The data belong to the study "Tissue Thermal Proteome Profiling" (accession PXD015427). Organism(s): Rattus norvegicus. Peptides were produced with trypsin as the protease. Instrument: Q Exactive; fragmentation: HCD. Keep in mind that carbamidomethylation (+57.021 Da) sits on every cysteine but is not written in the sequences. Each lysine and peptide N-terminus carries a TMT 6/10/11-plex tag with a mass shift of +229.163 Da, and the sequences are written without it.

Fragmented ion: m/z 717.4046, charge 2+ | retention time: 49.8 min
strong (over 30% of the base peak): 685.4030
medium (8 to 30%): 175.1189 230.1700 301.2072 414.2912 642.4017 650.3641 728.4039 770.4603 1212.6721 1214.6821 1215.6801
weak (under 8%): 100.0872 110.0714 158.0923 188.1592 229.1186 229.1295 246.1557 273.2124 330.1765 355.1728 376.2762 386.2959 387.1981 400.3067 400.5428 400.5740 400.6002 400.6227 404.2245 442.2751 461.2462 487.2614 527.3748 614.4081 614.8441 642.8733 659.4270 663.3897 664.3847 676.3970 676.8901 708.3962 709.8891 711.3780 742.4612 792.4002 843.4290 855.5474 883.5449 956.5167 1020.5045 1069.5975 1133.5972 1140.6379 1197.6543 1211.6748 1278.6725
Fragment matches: 175.1189 -> y1 +R; 246.1557 -> y2 +A; 404.2245 -> y4 +GT; 792.4002 -> y7 +QLM[Oxidation]; 1020.5045 -> y9 +LD; 1133.5972 -> y10 +L; 301.2072 -> b1 +A; 414.2912 -> b2 +L; 527.3748 -> b3 +L; 642.4017 -> b4 +D; 770.4603 -> b5 +Q; 883.5449 -> b6 +L; 158.0923 -> y1-NH3; 229.1295 -> y2-NH3; 330.1765 -> y3-NH3; 387.1981 -> y4-NH3; 487.2614 -> y5-CH4SO; 728.4039 -> y7-CH4SO; 843.4290 -> y8-CH4SO; 956.5167 -> y9-CH4SO; 1069.5975 -> b8-H2O; 273.2124 -> a1; 386.2959 -> a2; 614.4081 -> a4; 742.4612 -> a5; 855.5474 -> a6; 685.4030 -> parent-CH4SO++; 708.3962 -> parent-H2O++; 230.1700 -> cleaved tag
Likeliest peptide: ALLDQLM[Oxidation]GTAR
Estimated probability: 0.99
Formula: C58[13C]4H109N16[15N]O19S | Calculated mass: 1432.7911 Da | Error: +2.5 ppm | Cleavages seen: 9 of 10 | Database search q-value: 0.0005 | Species: Rattus norvegicus | Residues the ladder does not order: G8-T9